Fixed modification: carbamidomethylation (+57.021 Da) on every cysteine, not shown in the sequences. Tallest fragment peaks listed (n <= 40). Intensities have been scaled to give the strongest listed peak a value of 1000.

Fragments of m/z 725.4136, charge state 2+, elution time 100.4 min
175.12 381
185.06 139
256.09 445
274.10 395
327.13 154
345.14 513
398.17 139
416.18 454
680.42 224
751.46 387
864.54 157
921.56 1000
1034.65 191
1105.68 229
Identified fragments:
175.12  y1 +R
680.42  y6
751.46  y7 +A
864.54  y8 +L
921.56  y9 +G
1034.65  y10 +I
1105.68  y11 +A
274.10  b3 +DSA
345.14  b4 +A
416.18  b5 +A
185.06  b2-H2O
256.09  b3-H2O
327.13  b4-H2O
398.17  b5-H2O
Suggested sequence: DSAAAIGLAAAILHR
Match confidence: 99%
PTMs: none | Monoisotopic mass: 1448.8100 Da | Mass error: +1.9 ppm | Explained intensity: 100% | Bonds covered: 8 of 14 | Order not shown by the fragments: D1-A3, A10-H14

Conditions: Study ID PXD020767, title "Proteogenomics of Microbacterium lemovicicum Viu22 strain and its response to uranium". Species sampled: Microbacterium sp. LEw-1055. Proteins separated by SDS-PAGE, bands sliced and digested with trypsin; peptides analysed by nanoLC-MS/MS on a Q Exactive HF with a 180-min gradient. Conditions of this sample: strain: Viu22. Digestion enzyme: trypsin. What were the spectra measured on? Q Exactive HF.